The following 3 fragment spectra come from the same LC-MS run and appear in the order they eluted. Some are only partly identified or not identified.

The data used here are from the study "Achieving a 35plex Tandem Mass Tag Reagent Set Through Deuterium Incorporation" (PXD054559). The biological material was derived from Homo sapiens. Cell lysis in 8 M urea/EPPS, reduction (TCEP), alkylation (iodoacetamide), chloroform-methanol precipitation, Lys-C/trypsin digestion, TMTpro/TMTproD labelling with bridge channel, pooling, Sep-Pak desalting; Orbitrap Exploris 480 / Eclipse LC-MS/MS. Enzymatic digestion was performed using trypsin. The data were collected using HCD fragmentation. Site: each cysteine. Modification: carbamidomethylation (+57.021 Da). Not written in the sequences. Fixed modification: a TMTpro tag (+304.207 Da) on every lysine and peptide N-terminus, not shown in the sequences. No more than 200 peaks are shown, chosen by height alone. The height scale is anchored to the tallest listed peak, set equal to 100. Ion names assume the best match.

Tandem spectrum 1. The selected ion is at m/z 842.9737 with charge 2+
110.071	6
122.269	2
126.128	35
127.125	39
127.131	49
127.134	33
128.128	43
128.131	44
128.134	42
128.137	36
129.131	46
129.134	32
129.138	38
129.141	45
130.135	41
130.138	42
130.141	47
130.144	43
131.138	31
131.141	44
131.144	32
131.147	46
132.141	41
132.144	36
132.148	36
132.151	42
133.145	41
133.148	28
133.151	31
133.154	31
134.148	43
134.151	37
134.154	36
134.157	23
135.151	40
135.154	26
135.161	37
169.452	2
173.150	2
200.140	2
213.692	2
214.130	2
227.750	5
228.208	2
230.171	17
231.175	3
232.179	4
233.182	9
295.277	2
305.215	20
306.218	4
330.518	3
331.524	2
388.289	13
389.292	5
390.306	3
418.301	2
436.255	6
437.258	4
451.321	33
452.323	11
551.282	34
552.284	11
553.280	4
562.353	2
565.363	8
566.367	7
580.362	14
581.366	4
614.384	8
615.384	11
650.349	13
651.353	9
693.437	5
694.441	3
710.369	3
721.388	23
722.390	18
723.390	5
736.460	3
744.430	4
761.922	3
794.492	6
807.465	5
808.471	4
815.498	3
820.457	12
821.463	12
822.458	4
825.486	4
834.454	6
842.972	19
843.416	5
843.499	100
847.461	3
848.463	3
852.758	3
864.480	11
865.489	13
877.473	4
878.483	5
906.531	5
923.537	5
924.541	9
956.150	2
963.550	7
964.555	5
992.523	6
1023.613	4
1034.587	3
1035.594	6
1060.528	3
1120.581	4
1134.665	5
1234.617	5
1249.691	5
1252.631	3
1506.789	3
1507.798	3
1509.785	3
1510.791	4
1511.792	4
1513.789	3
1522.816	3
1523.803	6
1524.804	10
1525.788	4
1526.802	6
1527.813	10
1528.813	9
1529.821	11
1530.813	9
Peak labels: 126.128: reporter ion | 127.125: reporter ion | 127.131: reporter ion | 127.134: reporter ion | 128.128: reporter ion | 128.131: reporter ion | 128.134: reporter ion | 128.137: reporter ion | 129.131: reporter ion | 129.134: reporter ion | 129.138: reporter ion | 129.141: reporter ion | 130.135: reporter ion | 130.138: reporter ion | 130.141: reporter ion | 130.144: reporter ion | 131.138: reporter ion | 131.141: reporter ion | 131.144: reporter ion | 131.147: reporter ion | 132.141: reporter ion | 132.144: reporter ion | 132.148: reporter ion | 132.151: reporter ion | 133.145: reporter ion | 133.148: reporter ion | 133.151: reporter ion | 133.154: reporter ion | 134.148: reporter ion | 134.151: reporter ion | 134.154: reporter ion | 134.157: reporter ion | 135.151: reporter ion | 135.154: reporter ion | 135.161: reporter ion | 305.215: intact tag | 306.218: intact tag iso1 | 436.255: b1 | 451.321: y1 | 452.323: y1 iso1 | 551.282: b2 | 552.284: b2 iso1 | 565.363: y2 | 566.367: y2 iso1 | 650.349: b3 | 651.353: b3 iso1 | 721.388: b4 | 722.390: b4 iso1 | 723.390: b4 iso2 | 807.465: y4 | 808.471: y4 iso1 | 820.457: b5 | 821.463: b5 iso1 | 847.461: y5-NH3 | 848.463: y5-NH3 iso1 | 864.480: y5 | 865.489: y5 iso1 | 877.473: b6 | 878.483: b6 iso1 | 963.550: y6 | 964.555: y6 iso1 | 1034.587: y7 | 1035.594: y7 iso1
Proposed sequence: MDVAVGNQNK at M+1
Match confidence: 99%
Bond coverage: 8 of 9 | Neutral mass: 1683.933 Da (M+1 peak) | Residues whose order the peaks leave open: N7-Q8

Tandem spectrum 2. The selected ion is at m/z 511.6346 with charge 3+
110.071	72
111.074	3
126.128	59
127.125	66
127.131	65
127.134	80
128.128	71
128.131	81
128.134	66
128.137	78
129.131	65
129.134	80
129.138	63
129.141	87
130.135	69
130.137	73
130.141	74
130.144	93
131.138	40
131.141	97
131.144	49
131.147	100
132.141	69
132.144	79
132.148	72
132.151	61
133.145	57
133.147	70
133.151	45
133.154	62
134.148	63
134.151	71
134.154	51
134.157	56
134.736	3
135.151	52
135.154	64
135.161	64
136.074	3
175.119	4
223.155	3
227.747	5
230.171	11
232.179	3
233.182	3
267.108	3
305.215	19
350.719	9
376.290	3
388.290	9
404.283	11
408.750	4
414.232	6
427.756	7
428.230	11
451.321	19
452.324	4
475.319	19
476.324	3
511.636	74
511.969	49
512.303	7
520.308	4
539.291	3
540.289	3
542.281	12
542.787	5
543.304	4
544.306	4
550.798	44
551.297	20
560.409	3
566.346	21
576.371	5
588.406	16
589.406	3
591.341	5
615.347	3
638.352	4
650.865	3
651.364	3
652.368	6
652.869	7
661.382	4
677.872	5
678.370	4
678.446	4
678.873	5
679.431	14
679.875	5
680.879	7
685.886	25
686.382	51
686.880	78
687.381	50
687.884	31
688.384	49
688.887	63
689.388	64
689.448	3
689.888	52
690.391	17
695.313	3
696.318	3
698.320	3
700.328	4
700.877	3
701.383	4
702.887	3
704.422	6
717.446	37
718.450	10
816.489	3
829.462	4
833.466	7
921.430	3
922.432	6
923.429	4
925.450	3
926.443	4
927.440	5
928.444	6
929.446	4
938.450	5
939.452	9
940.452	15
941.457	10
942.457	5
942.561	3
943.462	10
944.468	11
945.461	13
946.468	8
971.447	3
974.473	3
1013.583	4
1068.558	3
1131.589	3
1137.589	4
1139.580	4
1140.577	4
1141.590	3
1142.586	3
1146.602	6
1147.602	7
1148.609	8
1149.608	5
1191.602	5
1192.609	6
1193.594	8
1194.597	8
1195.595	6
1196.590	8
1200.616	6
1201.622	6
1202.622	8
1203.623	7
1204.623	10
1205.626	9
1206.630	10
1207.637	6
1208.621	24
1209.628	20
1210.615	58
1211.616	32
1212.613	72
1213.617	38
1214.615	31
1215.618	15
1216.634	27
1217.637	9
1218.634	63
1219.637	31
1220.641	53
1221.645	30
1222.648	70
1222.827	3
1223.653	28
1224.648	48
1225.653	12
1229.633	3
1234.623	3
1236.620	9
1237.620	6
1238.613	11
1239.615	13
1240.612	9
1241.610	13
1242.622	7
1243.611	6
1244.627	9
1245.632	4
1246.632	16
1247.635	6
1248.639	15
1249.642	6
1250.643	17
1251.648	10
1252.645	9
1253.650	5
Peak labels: 126.128: reporter ion | 127.125: reporter ion | 127.131: reporter ion | 127.134: reporter ion | 128.128: reporter ion | 128.131: reporter ion | 128.134: reporter ion | 128.137: reporter ion | 129.131: reporter ion | 129.134: reporter ion | 129.138: reporter ion | 129.141: reporter ion | 130.135: reporter ion | 130.137: reporter ion | 130.141: reporter ion | 130.144: reporter ion | 131.138: reporter ion | 131.141: reporter ion | 131.144: reporter ion | 131.147: reporter ion | 132.141: reporter ion | 132.144: reporter ion | 132.148: reporter ion | 132.151: reporter ion | 133.145: reporter ion | 133.147: reporter ion | 133.151: reporter ion | 133.154: reporter ion | 134.148: reporter ion | 134.151: reporter ion | 134.154: reporter ion | 134.157: reporter ion | 135.151: reporter ion | 135.154: reporter ion | 135.161: reporter ion | 305.215: intact tag | 451.321: y1 | 452.324: y1 iso1 | 511.636: prec^3 | 511.969: prec^3 iso1 | 512.303: prec^3 iso2 | 520.308: b2 | 591.341: b3 | 678.446: y3 | 704.422: b4 | 829.462: y4 | 942.561: y5 | 1013.583: y6
Proposed sequence: SQALELNK plus a sodium ion in place of a proton (+21.982 Da), site not determined
Match confidence: 25%
Neutral mass: 1531.882 Da

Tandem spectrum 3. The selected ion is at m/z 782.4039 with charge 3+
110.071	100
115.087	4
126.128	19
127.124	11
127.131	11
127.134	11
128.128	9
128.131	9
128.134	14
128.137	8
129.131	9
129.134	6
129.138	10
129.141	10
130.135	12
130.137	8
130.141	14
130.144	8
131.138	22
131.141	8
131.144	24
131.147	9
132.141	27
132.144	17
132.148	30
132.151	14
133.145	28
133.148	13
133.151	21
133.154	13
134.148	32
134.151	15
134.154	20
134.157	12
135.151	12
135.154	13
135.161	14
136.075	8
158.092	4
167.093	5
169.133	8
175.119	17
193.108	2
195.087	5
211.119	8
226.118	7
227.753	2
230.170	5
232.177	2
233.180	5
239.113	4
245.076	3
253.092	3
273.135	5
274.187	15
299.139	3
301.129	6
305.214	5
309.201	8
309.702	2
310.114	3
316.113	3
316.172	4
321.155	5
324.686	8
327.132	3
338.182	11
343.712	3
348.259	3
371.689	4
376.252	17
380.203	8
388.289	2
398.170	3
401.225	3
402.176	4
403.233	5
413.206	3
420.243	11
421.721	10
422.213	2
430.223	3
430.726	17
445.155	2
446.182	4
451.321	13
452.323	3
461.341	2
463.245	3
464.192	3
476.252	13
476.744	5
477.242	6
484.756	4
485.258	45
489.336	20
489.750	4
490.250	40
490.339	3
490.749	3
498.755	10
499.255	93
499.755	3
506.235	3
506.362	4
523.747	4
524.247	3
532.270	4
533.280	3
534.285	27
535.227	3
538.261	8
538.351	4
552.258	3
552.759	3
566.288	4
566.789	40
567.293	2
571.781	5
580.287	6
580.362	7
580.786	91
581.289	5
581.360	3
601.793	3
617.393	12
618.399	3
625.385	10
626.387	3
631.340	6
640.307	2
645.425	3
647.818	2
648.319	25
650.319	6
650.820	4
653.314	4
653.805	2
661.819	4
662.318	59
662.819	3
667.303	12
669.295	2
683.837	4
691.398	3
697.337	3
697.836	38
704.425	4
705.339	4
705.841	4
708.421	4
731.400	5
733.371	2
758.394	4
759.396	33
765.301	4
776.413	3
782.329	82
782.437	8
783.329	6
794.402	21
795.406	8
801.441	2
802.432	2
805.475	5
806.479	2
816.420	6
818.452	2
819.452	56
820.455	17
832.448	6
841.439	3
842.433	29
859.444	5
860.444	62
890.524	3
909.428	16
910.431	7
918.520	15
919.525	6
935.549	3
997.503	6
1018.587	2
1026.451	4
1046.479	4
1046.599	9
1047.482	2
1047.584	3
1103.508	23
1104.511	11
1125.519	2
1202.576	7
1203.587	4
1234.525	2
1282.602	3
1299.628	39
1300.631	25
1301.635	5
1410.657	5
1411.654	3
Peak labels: 110.071: H immonium | 126.128: reporter ion | 127.124: reporter ion | 127.131: reporter ion | 127.134: reporter ion | 128.128: reporter ion | 128.131: reporter ion | 128.134: reporter ion | 128.137: reporter ion | 129.131: reporter ion | 129.134: reporter ion | 129.138: reporter ion | 129.141: reporter ion | 130.135: reporter ion | 130.137: reporter ion | 130.141: reporter ion | 130.144: reporter ion | 131.138: reporter ion | 131.141: reporter ion | 131.144: reporter ion | 131.147: reporter ion | 132.141: reporter ion | 132.144: reporter ion | 132.148: reporter ion | 132.151: reporter ion | 133.145: reporter ion | 133.148: reporter ion | 133.151: reporter ion | 133.154: reporter ion | 134.148: reporter ion | 134.151: reporter ion | 134.154: reporter ion | 134.157: reporter ion | 135.151: reporter ion | 135.154: reporter ion | 135.161: reporter ion | 136.075: Y immonium | 158.092: y1-NH3 | 175.119: y1 | 274.187: y2 | 305.214: intact tag | 310.114: int. GHD | 316.172: y5^2 | 348.259: a1 | 376.252: b1 | 403.233: y3 | 461.341: a2 | 489.336: b2 | 490.339: b2 iso1 | 506.235: int. PVGHD | 523.747: y8^2 | 524.247: y8^2 iso1 | 532.270: y4 | 552.258: y9^2 | 552.759: y9^2 iso1 | 601.793: y10^2 | 617.393: b3 | 618.399: b3 iso1 | 631.340: y5 | 650.319: y11^2 | 650.820: y11^2 iso1 | 669.295: int. PVGHDY | 704.425: b4 | 705.339: y12-H2O^2 | 705.841: y12-NH3^2 | 776.413: b12^2 | 794.402: y6 | 795.406: y6 iso1 | 801.441: b5-H2O | 802.432: b5-NH3 | 819.452: b5 | 820.455: b5 iso1 | 890.524: a6 | 909.428: y7 | 910.431: y7 iso1 | 918.520: b6 | 919.525: b6 iso1 | 1046.479: y8 | 1047.482: y8 iso1 | 1103.508: y9 | 1104.511: y9 iso1 | 1202.576: y10 | 1203.587: y10 iso1 | 1282.602: y11-NH3 | 1299.628: y11 | 1300.631: y11 iso1 | 1301.635: y11 iso2 | 1410.657: y12-NH3 | 1411.654: y12-NH3 iso1
Proposed sequence: ALQSDVQPVGHDYVEEVR
Match confidence: 99%
Bond coverage: 17 of 17 | Neutral mass: 2344.190 Da | Residues whose order the peaks leave open: none